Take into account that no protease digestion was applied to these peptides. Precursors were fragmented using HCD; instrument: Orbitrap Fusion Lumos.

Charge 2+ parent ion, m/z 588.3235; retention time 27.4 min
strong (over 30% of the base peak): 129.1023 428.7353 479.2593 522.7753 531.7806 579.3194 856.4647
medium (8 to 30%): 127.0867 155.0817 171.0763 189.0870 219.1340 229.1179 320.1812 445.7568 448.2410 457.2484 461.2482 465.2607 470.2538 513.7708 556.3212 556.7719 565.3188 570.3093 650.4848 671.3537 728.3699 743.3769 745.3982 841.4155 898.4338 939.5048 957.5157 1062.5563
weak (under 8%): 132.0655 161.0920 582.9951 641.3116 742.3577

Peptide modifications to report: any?
No, nothing to report.

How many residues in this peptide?
The peptide is 11 residues long.

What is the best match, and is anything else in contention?
IGDRQTGKTSI, 99%

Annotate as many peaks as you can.
m/z 161.0920: int. TS-CO
m/z 171.0763: int. TS-H2O
m/z 189.0870: int. TS
m/z 219.1340: y2
m/z 320.1812: y3
m/z 428.7353: b8 2+
m/z 445.7568: y8 2+
m/z 470.2538: b9-H2O 2+
m/z 479.2593: b9 2+
m/z 513.7708: b10-H2O 2+
m/z 522.7753: b10 2+
m/z 531.7806: y10 2+
m/z 579.3194: p-H2O 2+
m/z 671.3537: b6
m/z 728.3699: b7
m/z 856.4647: b8
m/z 939.5048: b9-H2O
m/z 957.5157: b9
m/z 1062.5563: y10

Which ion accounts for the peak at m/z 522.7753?
The peak at m/z 522.7753 is b10 2+: the first 10 residues (IGDRQTGKTS), charge 2+.

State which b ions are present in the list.
b6, b7, b8, b9 and b10.

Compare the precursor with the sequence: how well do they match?
The error is +1.6 ppm, given a calculated m/z of 588.3226.

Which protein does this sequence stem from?
ATP synthase F(1) complex subunit alpha, mitochondrial (ATP5F1A, P25705), residues 211 to 221.